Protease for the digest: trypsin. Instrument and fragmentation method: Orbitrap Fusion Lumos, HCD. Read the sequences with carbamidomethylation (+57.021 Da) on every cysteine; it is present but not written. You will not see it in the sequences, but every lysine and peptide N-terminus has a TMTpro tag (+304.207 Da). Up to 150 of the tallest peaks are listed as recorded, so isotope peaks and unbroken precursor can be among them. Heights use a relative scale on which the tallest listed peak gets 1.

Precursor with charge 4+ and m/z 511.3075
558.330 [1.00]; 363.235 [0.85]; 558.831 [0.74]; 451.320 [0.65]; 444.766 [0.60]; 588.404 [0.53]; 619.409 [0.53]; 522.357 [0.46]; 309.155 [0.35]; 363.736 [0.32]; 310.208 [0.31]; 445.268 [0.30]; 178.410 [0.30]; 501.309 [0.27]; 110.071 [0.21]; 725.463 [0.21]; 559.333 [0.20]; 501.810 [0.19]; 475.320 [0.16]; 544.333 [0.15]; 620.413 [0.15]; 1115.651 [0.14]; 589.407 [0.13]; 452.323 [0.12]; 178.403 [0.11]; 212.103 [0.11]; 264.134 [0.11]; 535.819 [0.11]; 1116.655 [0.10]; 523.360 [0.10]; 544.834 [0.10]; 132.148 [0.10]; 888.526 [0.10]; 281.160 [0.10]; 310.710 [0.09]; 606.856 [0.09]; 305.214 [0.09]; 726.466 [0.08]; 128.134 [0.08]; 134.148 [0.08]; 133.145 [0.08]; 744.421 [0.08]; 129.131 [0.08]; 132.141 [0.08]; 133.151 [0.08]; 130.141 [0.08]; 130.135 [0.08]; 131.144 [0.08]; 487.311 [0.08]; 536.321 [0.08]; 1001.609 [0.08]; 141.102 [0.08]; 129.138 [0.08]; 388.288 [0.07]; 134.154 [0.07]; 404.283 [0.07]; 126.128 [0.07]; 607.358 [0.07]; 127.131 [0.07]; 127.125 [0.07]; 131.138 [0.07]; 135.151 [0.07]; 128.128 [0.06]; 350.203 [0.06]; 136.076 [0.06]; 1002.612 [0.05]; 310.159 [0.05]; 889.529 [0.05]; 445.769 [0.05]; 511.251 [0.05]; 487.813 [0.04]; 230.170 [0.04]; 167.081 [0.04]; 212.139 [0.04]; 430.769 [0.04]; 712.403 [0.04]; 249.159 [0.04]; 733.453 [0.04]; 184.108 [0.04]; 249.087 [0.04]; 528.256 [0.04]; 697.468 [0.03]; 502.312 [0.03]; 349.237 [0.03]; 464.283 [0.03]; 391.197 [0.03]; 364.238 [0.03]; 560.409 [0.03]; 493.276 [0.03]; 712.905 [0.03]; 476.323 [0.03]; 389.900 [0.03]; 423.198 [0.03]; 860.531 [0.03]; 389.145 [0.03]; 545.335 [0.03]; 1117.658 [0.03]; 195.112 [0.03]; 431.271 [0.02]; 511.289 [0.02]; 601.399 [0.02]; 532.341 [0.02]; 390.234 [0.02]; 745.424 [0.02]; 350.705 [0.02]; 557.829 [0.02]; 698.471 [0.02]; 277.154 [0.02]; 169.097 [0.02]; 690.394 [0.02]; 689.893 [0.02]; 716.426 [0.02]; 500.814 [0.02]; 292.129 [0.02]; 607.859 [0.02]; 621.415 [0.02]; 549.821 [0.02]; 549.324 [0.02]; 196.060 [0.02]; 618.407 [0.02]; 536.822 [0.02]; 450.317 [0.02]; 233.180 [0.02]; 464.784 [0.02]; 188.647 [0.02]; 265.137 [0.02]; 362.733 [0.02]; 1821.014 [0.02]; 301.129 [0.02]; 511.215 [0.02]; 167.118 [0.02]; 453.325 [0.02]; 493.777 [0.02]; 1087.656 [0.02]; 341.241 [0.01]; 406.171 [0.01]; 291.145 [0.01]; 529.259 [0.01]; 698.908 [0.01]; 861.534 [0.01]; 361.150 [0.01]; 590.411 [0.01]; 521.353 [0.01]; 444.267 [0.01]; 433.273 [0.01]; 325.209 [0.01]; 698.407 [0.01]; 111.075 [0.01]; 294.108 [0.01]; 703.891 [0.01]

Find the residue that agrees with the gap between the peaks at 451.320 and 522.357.
Here the gap is 71.037, a match for alanine (A) with its residue mass of 71.037.

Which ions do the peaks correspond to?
[(451.320, "y1"), (522.357, "y2"), (619.409, "y3"), (310.208, "y3 2+"), (733.453, "y4"), (464.283, "y6 2+"), (404.283, "b1"), (475.320, "b2"), (588.404, "b3"), (725.463, "b4"), (363.235, "b4 2+"), (888.526, "b5"), (444.766, "b5 2+"), (1001.609, "b6"), (501.309, "b6 2+"), (1115.651, "b7"), (558.330, "b7 2+"), (606.856, "b8 2+"), (712.403, "b10 2+"), (601.399, "y3-H2O"), (716.426, "y4-NH3"), (549.324, "b7-H2O 2+"), (549.821, "b7-NH3 2+"), (703.891, "b10-NH3 2+"), (560.409, "a3"), (697.468, "a4"), (860.531, "a5"), (1087.656, "a7"), (141.102, "int. PA-CO"), (167.118, "int. PP-CO"), (169.097, "int. PA"), (184.108, "int. NP-CO"), (195.112, "int. PP"), (212.103, "int. NP"), (249.159, "int. YI-CO"), (277.154, "int. YI"), (301.129, "int. HY"), (309.155, "int. NPP"), (391.197, "int. YIN"), (423.198, "int. NPPN"), (528.256, "int. HYIN"), (110.071, "Imm-H"), (136.076, "Imm-Y"), (305.214, "intact tag"), (126.128, "reporter ion"), (127.125, "reporter ion"), (127.131, "reporter ion"), (128.128, "reporter ion"), (128.134, "reporter ion"), (129.131, "reporter ion"), (129.138, "reporter ion"), (130.135, "reporter ion"), (130.141, "reporter ion"), (131.138, "reporter ion"), (131.144, "reporter ion"), (132.141, "reporter ion"), (132.148, "reporter ion"), (133.145, "reporter ion"), (133.151, "reporter ion"), (134.148, "reporter ion"), (134.154, "reporter ion"), (135.151, "reporter ion"), (111.075, "Imm-H isotope"), (310.159, "int. NPP isotope"), (310.710, "y3 2+ isotope"), (363.736, "b4 2+ isotope"), (364.238, "b4 2+ 2nd isotope"), (445.268, "b5 2+ isotope"), (445.769, "b5 2+ 2nd isotope"), (452.323, "y1 isotope"), (453.325, "y1 2nd isotope"), (464.784, "y6 2+ isotope"), (476.323, "b2 isotope"), (501.810, "b6 2+ isotope"), (502.312, "b6 2+ 2nd isotope"), (523.360, "y2 isotope"), (529.259, "int. HYIN isotope"), (558.831, "b7 2+ isotope"), (559.333, "b7 2+ 2nd isotope"), (589.407, "b3 isotope"), (590.411, "b3 2nd isotope"), (607.358, "b8 2+ isotope"), (607.859, "b8 2+ 2nd isotope"), (620.413, "y3 isotope"), (621.415, "y3 2nd isotope"), (698.471, "a4 isotope"), (712.905, "b10 2+ isotope"), (726.466, "b4 isotope"), (861.534, "a5 isotope"), (889.529, "b5 isotope"), (1002.612, "b6 isotope"), (1116.655, "b7 isotope"), (1117.658, "b7 2nd isotope")]

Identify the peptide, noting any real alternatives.
VAIHYINPPNPAK
Confidence: very strong

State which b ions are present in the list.
b1, b2, b3, b4, b5, b6, b7, b8 and b10.